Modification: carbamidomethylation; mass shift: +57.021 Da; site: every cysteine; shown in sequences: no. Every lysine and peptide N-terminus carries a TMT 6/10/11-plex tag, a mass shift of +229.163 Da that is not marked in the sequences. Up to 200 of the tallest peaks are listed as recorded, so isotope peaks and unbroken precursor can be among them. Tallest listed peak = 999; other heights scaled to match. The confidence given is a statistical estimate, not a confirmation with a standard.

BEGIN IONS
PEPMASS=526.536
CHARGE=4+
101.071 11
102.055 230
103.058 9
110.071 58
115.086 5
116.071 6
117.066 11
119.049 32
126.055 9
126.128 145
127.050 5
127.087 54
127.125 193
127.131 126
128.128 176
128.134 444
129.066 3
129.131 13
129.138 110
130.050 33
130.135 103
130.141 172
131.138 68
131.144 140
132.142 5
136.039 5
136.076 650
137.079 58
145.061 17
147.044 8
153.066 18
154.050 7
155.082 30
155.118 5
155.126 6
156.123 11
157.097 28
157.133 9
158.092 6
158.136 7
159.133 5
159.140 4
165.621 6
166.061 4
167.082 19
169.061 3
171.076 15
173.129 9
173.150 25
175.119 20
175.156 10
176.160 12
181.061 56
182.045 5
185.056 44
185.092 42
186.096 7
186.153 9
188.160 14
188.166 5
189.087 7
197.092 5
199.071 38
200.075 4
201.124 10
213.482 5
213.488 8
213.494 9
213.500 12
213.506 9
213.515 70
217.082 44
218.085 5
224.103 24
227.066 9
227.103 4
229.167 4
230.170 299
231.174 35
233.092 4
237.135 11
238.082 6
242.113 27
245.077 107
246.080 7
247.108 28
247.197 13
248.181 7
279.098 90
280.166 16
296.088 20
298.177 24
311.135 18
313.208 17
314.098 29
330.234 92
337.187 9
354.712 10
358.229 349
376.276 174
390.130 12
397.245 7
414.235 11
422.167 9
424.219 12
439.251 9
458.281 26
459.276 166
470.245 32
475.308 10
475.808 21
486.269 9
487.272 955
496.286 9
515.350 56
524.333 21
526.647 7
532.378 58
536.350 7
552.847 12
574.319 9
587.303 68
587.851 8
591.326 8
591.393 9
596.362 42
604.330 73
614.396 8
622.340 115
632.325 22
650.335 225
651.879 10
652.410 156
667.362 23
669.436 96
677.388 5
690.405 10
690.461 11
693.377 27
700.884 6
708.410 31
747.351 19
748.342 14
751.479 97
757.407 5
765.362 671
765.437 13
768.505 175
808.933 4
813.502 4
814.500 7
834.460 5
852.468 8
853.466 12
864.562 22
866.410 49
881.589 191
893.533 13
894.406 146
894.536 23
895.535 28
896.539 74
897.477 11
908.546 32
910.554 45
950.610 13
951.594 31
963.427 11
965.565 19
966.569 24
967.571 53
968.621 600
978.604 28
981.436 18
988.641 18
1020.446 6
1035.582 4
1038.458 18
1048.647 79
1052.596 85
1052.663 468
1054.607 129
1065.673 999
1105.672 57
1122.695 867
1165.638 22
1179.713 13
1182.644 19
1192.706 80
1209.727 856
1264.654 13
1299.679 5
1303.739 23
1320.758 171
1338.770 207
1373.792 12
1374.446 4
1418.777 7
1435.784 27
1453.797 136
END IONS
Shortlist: {"QEYDESGPSIVHRK": "99%"}
Mods: only the fixed ones | Elemental formula: C86[13C]8H149N23[15N]2O29 | Intensity explained: 84% | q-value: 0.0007 | Precursor neutral mass: 2102.115 Da
Peak labels:
y1 +K	376.276
y2 +R	532.378
y3 +H	669.436
y4 +V	768.505
y5 +I	881.589
y6 +S	968.621
y7 +P	1065.673
y8 +G	1122.695
y9 +S	1209.727
y10 +E	1338.770
y11 +D	1453.797
y12^2 +Y	808.933
b1 +Q	358.229
b2 +E	487.272
b3 +Y	650.335
b4 +D	765.362
b5 +E	894.406
b6 +S	981.436
b7 +G	1038.458
y2-NH3	515.350
y3-NH3	652.410
y4-NH3	751.479
y5-NH3	864.562
y6-H2O	950.610
y6-NH3	951.594
y6-H2O^2	475.808
y7-NH3	1048.647
y7-H2O^2	524.333
y8-NH3	1105.672
y8-H2O^2	552.847
y9-NH3	1192.706
y9-H2O^2	596.362
y10-H2O	1320.758
y11-H2O	1435.784
b2-NH3	470.245
b3-H2O	632.325
b4-H2O	747.351
b4-NH3	748.342
b6-H2O	963.427
b7-H2O	1020.446
a1	330.234
a2	459.276
a3	622.340
a5	866.410
int. SG-CO	117.066
int. SG-H2O	127.050
int. GP-CO	127.087
int. SG	145.061
int. GP	155.082
int. PS-CO	157.097
int. PS-H2O	167.082
int. SI-CO	173.129
int. PS	185.092
int. ES-CO	189.087
int. ES-H2O	199.071
int. SI	201.124
int. ES	217.082
int. SGP-H2O	224.103
int. DE-H2O	227.066
int. VH	237.135
int. SGP	242.113
int. DE	245.077
int. YD	279.098
int. PSI-H2O	280.166
int. PSI	298.177
int. PSIV	397.245
int. PSIVHR	690.405
immonium Q	101.071
immonium E	102.055
immonium H	110.071
immonium Y	136.076
whole tag	230.170
tag reporter	126.128
tag reporter	127.125
tag reporter	127.131
tag reporter	128.128
tag reporter	128.134
tag reporter	129.131
tag reporter	129.138
tag reporter	130.135
tag reporter	130.141
tag reporter	131.138
tag reporter	131.144
immonium E M+1	103.058
tag reporter M+1	132.142
immonium Y M+1	137.079
int. PS M+1	186.096
int. ES-H2O M+1	200.075
int. ES M+1	218.085
whole tag M+1	231.174
int. DE M+1	246.080

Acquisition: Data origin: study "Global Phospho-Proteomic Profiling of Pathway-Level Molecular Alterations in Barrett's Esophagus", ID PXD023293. Material from Homo sapiens was analysed. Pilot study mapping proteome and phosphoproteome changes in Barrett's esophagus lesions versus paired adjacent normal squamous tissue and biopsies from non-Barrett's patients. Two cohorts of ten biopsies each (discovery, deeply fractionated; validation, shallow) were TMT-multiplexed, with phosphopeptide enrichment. Experimental condition: material: esophageal biopsy; multiplexed: Barrett's esophagus, paired adjacent normal and non-Barrett's control biopsies. Protein digestion was performed with trypsin. Run on Q Exactive HF-X. Charge deconvolution was applied to those fragments whose charge was readable.